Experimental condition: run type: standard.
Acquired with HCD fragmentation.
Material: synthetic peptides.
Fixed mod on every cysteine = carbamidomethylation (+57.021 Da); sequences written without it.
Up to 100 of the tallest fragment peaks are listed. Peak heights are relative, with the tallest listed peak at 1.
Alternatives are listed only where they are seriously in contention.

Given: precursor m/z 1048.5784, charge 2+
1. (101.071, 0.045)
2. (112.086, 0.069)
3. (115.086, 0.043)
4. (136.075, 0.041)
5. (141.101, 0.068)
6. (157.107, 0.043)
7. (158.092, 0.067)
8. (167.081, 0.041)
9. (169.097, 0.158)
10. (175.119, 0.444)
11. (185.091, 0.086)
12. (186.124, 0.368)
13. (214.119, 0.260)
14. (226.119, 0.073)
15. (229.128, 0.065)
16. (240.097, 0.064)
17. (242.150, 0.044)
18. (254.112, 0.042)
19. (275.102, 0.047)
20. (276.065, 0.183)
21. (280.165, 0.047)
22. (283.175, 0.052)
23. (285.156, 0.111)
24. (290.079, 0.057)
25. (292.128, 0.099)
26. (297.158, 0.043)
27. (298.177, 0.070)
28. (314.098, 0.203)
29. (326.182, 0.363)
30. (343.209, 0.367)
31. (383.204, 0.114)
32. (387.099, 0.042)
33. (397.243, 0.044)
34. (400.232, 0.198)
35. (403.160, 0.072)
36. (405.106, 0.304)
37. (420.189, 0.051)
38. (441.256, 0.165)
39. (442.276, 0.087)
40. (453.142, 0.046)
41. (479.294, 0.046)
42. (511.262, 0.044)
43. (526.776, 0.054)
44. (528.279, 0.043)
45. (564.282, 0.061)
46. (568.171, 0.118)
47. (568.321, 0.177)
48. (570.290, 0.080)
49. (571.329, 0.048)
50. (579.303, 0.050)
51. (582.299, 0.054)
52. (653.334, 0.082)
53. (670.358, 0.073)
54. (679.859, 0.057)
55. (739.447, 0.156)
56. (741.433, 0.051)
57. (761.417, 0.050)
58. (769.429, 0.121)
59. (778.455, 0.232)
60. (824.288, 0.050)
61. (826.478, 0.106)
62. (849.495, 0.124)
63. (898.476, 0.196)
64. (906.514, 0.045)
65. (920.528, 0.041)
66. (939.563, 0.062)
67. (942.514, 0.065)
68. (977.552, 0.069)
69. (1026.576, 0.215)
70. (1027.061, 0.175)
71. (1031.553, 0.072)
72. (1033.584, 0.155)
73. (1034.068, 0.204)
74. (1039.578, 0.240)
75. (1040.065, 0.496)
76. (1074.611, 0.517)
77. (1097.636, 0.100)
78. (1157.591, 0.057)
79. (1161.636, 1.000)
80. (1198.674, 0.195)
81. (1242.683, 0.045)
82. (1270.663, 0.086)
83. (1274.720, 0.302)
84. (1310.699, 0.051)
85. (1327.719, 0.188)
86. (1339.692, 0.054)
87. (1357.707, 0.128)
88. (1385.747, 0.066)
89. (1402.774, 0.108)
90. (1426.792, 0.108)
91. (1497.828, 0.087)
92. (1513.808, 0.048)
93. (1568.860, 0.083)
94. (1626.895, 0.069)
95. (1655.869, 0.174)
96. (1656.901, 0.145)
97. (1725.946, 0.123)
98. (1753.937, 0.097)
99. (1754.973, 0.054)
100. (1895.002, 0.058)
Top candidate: NVARSAAVETASLSPSLVPAR, probability 99%
PTMs: none
Formula: C89H154N28O30
Mass error: +1.8 ppm
Matched intensity: 50%
Bonds covered: 15 of 20
Peak labels:
ion	m/z
imm R-NH3	112.09
internal PA-CO	141.10
y1-H2O	157.11
y1-NH3	158.09
internal SP-H2O	167.08
internal PA	169.10
y1	175.12
internal SP	185.09
a2	186.12
b2	214.12
y2-NH3	229.13
internal AAV	242.15
internal LSP-H2O	280.17
b3	285.16
internal LSP	298.18
y3-NH3	326.18
y3	343.21
internal PSLV	397.24
b4	441.26
y4	442.28
b5-NH3	511.26
b11-H2O++	526.78
b5	528.28
b12-H2O++	570.29
b12++	579.30
b6-NH3	582.30
b7-NH3	653.33
b7	670.36
y7	739.45
a8	741.43
b8	769.43
y8	826.48
b9	898.48
y18++	906.51
y9	939.56
parent-H2O++	1039.58
parent-NH3++	1040.07
y11	1097.64
b12	1157.59
y12	1198.67
a13	1242.68
b13	1270.66
y13-NH3	1310.70
y13	1327.72
b14-H2O	1339.69
b14	1357.71
y14	1426.79
y15	1497.83
y16	1568.86
a18	1725.95
b18	1753.94